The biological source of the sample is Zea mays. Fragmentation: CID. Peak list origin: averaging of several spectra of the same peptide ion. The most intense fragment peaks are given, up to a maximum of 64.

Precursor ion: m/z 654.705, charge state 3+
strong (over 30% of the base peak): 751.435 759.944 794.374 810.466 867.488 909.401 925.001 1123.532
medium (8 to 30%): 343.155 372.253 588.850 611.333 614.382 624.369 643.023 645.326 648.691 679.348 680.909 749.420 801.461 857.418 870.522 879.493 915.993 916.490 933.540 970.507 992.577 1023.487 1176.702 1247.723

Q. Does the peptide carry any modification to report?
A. Yes, it bears deamidation on N2.

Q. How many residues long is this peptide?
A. Peptide length = 18 residues.

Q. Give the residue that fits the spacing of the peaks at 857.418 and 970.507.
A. Gap: 113.089 | Match: leucine or isoleucine (L/I) | Residue mass: 113.084

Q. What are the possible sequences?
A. {"LN(deam)NTGTLAALLQHELKPK": "95%"}

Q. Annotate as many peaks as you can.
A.
343.16 → b3
372.25 → y3
588.85 → y10++
614.38 → y5
624.37 → y11++
648.69 → prec-H2O+++
680.91 → y12++
751.44 → y6
759.94 → y14++
801.46 → y15-H2O++
810.47 → y15++
857.42 → b9
867.49 → y16++
879.49 → y7
915.99 → y17-H2O++
916.49 → y17-NH3++
925.00 → y17++
970.51 → b10
992.58 → y8
1176.70 → y10
1247.72 → y11